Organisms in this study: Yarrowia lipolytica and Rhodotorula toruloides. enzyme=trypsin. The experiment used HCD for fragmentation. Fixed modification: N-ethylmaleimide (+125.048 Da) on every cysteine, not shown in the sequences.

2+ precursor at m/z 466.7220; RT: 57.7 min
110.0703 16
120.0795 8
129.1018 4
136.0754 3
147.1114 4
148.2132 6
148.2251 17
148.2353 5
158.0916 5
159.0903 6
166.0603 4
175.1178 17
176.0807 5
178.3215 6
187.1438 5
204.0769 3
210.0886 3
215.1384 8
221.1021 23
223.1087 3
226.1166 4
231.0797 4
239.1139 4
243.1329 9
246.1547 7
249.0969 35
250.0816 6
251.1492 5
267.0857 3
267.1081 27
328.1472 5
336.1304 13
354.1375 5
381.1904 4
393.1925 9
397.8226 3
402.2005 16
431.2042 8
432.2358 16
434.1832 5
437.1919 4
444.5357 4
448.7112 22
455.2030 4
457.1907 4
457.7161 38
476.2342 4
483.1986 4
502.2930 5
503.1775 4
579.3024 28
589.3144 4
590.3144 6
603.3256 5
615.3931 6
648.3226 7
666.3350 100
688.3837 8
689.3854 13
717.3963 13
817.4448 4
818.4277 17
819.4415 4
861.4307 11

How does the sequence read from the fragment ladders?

The precursor, m/z 466.7220 with charge state 2+, has neutral mass 931.429 Da.

y ladder from the C-terminus, baseline water + proton = 19.018:
y1 175.1178: +156.1000 = R
y2 246.1547: +71.0369 = A
y3 432.2358: +186.0811 = W
y4 579.3024: +147.0666 = F
y5 666.3350: +87.0326 = S
Whole peptide (MH+) minus the last y ion: 266.10 = a gap that could be E + H

b series, read from the N-terminus, starting from a proton (1.007):
b2 267.1081: +266.1008 = a gap that could be E + H
b3 354.1375: +87.0294 = S

Partial sequence: {266.1008}SFWAR.

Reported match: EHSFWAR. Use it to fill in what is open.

266.1008: EH, 266.102 by calculation
Whole peptide: calculated 931.430 Da, measured 931.429.

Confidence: near certain
Labelled peaks:
666.3350,y5
457.7161,precursor-H2O^2
249.0969,b2-H2O
579.3024,y4
267.1081,b2
175.1178,y1
432.2358,y3
110.0703,imm H
402.2005,y6^2
336.1304,b3-H2O
393.1925,y6-H2O^2
120.0795,imm F
648.3226,y5-H2O
246.1547,y2
159.0903,imm W
354.1375,b3
158.0916,y1-NH3
483.1986,b4-H2O
239.1139,a2